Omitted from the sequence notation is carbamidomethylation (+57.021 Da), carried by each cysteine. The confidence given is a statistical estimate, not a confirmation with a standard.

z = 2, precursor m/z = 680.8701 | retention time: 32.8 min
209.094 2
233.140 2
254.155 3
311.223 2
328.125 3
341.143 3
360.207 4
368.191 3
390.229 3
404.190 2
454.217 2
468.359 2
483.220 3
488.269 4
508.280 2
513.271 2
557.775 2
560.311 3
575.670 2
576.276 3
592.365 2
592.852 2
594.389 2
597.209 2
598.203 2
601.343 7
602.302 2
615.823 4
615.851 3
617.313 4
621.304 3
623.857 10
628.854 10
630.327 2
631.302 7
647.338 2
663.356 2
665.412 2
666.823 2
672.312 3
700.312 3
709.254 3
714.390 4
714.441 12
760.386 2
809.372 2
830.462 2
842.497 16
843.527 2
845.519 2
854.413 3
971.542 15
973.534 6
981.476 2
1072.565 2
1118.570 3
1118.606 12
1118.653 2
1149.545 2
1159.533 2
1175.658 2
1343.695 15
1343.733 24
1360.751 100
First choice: NKFEQLLQQGR
Estimated confidence: very high, 99%
Formula: C59H97N19O18
Theoretical neutral mass: 1359.7259 Da
Intensity explained: 49%
Bond coverage: 8 of 10
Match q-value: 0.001
Precursor neutral mass: 1359.726 Da
Order taken from the database: Q9-R11
Fragment assignments: 360.207 (y3); 488.269 (y4); 601.343 (y5); 714.441 (y6); 842.497 (y7); 971.542 (y8); 1118.606 (y9); 623.857 (y10^2); 1360.751 (precursor)

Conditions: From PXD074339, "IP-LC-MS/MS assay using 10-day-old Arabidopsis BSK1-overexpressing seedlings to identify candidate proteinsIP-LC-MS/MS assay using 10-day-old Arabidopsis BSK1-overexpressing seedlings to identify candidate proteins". Source species: Arabidopsis thaliana. Conditions of this sample: material: seedlings; time: 10 days; extract: anti-GFP immunoprecipitation. Cleaved with trypsin. Instrument and fragmentation method: timsTOF Pro, CID.